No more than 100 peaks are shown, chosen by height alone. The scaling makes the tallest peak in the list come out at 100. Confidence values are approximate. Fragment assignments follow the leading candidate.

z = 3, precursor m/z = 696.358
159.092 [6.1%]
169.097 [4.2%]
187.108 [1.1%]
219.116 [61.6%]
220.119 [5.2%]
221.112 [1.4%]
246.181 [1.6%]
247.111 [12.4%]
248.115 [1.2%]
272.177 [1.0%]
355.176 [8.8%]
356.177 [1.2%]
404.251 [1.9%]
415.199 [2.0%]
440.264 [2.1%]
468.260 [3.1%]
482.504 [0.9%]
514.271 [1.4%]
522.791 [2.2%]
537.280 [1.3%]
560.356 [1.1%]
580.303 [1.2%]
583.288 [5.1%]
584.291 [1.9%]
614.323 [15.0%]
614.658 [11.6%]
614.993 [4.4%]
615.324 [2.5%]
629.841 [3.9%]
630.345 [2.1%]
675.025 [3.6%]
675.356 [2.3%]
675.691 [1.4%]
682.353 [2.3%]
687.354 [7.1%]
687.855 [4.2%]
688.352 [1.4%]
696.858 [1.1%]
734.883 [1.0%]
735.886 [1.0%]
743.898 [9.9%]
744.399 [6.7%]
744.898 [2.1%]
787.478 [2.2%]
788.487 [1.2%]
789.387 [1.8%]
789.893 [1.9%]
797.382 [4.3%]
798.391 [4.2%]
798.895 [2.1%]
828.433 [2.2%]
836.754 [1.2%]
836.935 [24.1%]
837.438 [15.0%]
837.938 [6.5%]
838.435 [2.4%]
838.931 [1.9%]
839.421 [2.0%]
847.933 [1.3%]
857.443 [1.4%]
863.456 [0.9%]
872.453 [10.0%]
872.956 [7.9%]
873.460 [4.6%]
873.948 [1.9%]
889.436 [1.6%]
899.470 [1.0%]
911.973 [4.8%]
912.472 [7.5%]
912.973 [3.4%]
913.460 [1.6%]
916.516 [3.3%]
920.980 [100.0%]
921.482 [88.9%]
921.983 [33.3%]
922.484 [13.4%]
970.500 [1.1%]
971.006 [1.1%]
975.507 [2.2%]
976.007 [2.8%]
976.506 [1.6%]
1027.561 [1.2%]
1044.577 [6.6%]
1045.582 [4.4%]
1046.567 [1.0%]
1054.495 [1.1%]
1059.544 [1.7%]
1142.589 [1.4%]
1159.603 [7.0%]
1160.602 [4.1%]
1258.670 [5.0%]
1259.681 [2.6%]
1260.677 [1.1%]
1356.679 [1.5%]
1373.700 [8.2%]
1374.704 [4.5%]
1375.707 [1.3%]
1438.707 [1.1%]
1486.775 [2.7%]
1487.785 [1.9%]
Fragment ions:
* 159.092 = immonium W
* 169.097 = internal PA
* 219.116 = a2
* 220.119 = a2 isotope
* 246.181 = y2
* 247.111 = b2
* 248.115 = b2 isotope
* 355.176 = internal PAW
* 356.177 = internal PAW isotope
* 404.251 = y4
* 415.199 = b4
* 468.260 = internal PAWL
* 522.791 = y9++
* 537.280 = b5-CH4SO
* 560.356 = y5
* 580.303 = y10++
* 583.288 = internal PAWLD
* 584.291 = internal PAWLD isotope
* 614.323 = y16+++
* 614.658 = y16+++ isotope
* 614.993 = y16+++ 2nd isotope
* 615.324 = y16+++ 3rd isotope
* 629.841 = y11++
* 630.345 = y11++ isotope
* 675.025 = p-CH4SO+++
* 675.356 = p-CH4SO+++ isotope
* 675.691 = p-CH4SO+++ 2nd isotope
* 682.353 = internal PAWLDV
* 687.354 = y12++
* 687.855 = y12++ isotope
* 688.352 = y12++ 2nd isotope
* 734.883 = y13-H2O++
* 743.898 = y13++
* 744.399 = y13++ isotope
* 744.898 = y13++ 2nd isotope
* 787.478 = y7
* 788.487 = y7 isotope
* 828.433 = y14-NH3++
* 836.935 = y14++
* 837.438 = y14++ isotope
* 837.938 = y14++ 2nd isotope
* 838.435 = y14++ 3rd isotope
* 863.456 = y15-H2O++
* 872.453 = y15++
* 872.956 = y15++ isotope
* 873.460 = y15++ 2nd isotope
* 911.973 = y16-H2O++
* 912.472 = y16-NH3++
* 912.973 = y16-NH3++ isotope
* 916.516 = y8
* 920.980 = y16++
* 921.482 = y16++ isotope
* 921.983 = y16++ 2nd isotope
* 922.484 = y16++ 3rd isotope
* 1027.561 = y9-NH3
* 1044.577 = y9
* 1045.582 = y9 isotope
* 1142.589 = y10-NH3
* 1159.603 = y10
* 1160.602 = y10 isotope
* 1258.670 = y11
* 1259.681 = y11 isotope
* 1260.677 = y11 2nd isotope
* 1356.679 = y12-NH3
* 1373.700 = y12
* 1374.704 = y12 isotope
* 1375.707 = y12 2nd isotope
* 1486.775 = y13
* 1487.785 = y13 isotope
Proposed sequence: M[Oxidation]VPAWLDVDQENLRGTVK (99%)
PTMs: oxidation on M1 | Molecular formula: C91H147N25O29S | Intensity explained: 92% | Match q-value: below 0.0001

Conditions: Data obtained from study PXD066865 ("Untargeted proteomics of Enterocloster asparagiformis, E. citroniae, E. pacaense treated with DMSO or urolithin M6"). Study of urolithin metabolism by gut Enterocloster species. Cultures of E. asparagiformis, E. citroniae and E. pacaense were treated with urolithin M6 or DMSO vehicle, and untargeted proteomics was used to find proteins induced by the urolithin, leading to a 10-hydroxy urolithin dehydroxylase operon (uxd). Sample conditions: material: cell lysate; treatment: vehicle (DMSO); time: 4 h. Proteolysis was carried out with trypsin. Note that the instrument was Orbitrap Fusion.